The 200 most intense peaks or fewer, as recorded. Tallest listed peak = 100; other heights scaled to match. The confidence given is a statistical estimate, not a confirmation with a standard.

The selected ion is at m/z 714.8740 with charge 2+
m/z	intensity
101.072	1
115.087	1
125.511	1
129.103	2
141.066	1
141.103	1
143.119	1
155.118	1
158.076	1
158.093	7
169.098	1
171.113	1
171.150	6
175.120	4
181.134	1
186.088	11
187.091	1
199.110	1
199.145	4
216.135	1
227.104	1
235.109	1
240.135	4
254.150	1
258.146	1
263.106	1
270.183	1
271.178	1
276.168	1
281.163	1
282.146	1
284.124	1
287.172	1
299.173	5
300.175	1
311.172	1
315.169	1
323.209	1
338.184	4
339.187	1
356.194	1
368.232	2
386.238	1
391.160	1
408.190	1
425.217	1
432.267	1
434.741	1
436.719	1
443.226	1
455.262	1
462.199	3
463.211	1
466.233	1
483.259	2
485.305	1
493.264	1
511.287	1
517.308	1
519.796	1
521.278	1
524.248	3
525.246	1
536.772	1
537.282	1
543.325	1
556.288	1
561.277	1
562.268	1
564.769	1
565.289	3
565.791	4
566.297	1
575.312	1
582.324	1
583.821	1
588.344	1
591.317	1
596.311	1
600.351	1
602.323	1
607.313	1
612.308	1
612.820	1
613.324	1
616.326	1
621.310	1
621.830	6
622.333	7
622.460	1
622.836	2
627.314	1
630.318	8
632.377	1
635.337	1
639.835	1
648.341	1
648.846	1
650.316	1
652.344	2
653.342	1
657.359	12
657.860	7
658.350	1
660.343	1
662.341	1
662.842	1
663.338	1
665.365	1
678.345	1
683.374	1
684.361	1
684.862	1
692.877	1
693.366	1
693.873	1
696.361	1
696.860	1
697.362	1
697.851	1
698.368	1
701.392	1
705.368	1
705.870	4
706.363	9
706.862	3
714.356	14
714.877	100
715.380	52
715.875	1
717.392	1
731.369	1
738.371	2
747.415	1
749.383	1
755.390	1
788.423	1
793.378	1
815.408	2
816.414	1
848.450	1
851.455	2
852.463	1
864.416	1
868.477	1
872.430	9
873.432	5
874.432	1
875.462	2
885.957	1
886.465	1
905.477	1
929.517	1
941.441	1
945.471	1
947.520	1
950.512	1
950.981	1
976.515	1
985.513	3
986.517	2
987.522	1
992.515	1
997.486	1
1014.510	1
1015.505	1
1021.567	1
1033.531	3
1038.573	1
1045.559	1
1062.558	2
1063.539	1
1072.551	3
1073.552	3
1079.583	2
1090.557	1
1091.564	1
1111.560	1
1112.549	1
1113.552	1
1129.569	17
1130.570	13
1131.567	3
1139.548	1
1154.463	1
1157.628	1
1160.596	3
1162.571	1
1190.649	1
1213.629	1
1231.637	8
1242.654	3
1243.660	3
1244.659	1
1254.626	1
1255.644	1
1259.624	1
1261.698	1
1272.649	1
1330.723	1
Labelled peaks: 143.12 -> internal-IG-28, 158.09 -> a2, 171.11 -> internal-IG, 175.12 -> y1, 186.09 -> b2, 187.09 -> b2 isotope, 240.14 -> internal-IGS-18, 258.15 -> internal-IGS, 271.18 -> a3, 281.16 -> b3-18, 282.15 -> b3-17, 299.17 -> b3, 300.18 -> b3 isotope, 315.17 -> internal-KGE, 338.18 -> y2, 339.19 -> y2 isotope, 356.19 -> b4, 425.22 -> b5-18, 436.72 -> y7^2, 443.23 -> b5, 493.26 -> y8^2, 524.25 -> y4, 536.77 -> y9^2, 556.29 -> y10-18^2, 565.29 -> y10^2, 565.79 -> y10^2 isotope, 566.30 -> y10^2 2nd isotope, 596.31 -> b7-17, 612.82 -> y11-18^2, 613.32 -> y11-18^2 isotope, 621.83 -> y11^2, 622.33 -> y11^2 isotope, 622.84 -> y11^2 2nd isotope, 627.31 -> b12^2, 648.34 -> y12-18^2, 648.85 -> y12-18^2 isotope, 652.34 -> y5, 653.34 -> y5 isotope, 705.37 -> prec-18^2, 705.87 -> prec-18^2 isotope, 815.41 -> y6, 816.41 -> y6 isotope, 872.43 -> y7, 873.43 -> y7 isotope, 874.43 -> y7 2nd isotope, 985.51 -> y8, 986.52 -> y8 isotope, 987.52 -> y8 2nd isotope, 1062.56 -> a11, 1072.55 -> y9, 1073.55 -> y9 isotope, 1090.56 -> b11, 1091.56 -> b11 isotope, 1111.56 -> y10-18, 1112.55 -> y10-17, 1113.55 -> y10-17 isotope, 1129.57 -> y10, 1130.57 -> y10 isotope, 1131.57 -> y10 2nd isotope, 1242.65 -> y11, 1243.66 -> y11 isotope, 1244.66 -> y11 2nd isotope
Hits: {"NAIGSLGYKGEYR picked at isotope +1": "fairly confident, 90%"}
PTMs: none; Molecular formula: C63H98N18O20
Probably co-isolated: DFQAVIGHETRR (2+, m/z 714.87): 263.11 -> b2, 432.27 -> y3, 462.20 -> b4, 698.37 -> y5, 755.39 -> y6, 868.48 -> y7, 1254.63 -> b11

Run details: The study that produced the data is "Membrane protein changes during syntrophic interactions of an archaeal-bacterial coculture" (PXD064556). The study covers Nitratidesulfovibrio vulgaris str. Hildenborough and Methanococcus maripaludis S2. Experimental condition: material: whole cells; medium: CCMA medium, anaerobic, 37 °C; time: stationary phase. Digestion was done with trypsin. Mass spectrometer: Orbitrap Exploris 480. Fragmentation method: HCD.